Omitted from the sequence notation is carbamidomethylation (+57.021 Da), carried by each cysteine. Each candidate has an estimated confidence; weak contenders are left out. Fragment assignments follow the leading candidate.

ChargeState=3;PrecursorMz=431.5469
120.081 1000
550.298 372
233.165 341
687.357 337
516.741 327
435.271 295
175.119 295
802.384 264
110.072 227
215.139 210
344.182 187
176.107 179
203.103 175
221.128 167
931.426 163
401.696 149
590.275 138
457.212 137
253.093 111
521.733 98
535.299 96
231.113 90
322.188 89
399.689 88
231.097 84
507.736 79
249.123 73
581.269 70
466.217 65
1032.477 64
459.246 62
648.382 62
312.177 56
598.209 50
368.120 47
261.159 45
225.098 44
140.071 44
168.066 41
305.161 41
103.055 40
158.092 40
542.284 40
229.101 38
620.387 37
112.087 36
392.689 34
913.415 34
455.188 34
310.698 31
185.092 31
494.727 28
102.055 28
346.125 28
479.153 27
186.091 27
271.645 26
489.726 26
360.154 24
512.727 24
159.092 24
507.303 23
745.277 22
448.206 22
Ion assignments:
y1 +R 175.119
y2 +F 322.188
y3 +L 435.271
y4 +D 550.298
y5 +H 687.357
y5^2+ 344.182
y6 +D 802.384
y6^2+ 401.696
y7 +E 931.426
y7^2+ 466.217
y8 +T 1032.477
y8^2+ 516.741
y9^2+ +F 590.275
b2 +IF 261.159
y1-17 158.092
y2-17 305.161
y6-18^2+ 392.689
y7-18 913.415
y7-18^2+ 457.212
y8-18^2+ 507.736
y9-18^2+ 581.269
a2 233.165
internal-TE-28 203.103
internal-FT-28 221.128
internal-DH-28 225.098
internal-TE 231.097
internal-FT-18 231.113
internal-FT 249.123
internal-DH 253.093
internal-TED 346.125
internal-DHD 368.120
imm E 102.055
imm H 110.072
imm R-17 112.087
imm F 120.081
Shortlist:
1. IFTEDHDLFR (99%)
PTMs: none
Matched intensity: 79%
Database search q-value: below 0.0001
Source protein: Long-chain specific acyl-CoA dehydrogenase, mitochondrial (acadl, A0A8C4IX49)
Location: 86-95
Neutral mass: 1291.619 Da
Order not fixed by the main ion series: none

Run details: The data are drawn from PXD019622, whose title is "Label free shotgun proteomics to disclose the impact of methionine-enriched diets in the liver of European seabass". Biological source: Dicentrarchus labrax. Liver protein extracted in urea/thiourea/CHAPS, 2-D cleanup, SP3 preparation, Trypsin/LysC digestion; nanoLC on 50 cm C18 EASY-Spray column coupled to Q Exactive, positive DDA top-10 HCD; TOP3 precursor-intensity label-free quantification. Proteins were proteolysed with trypsin. Instrument for these spectra: Q Exactive.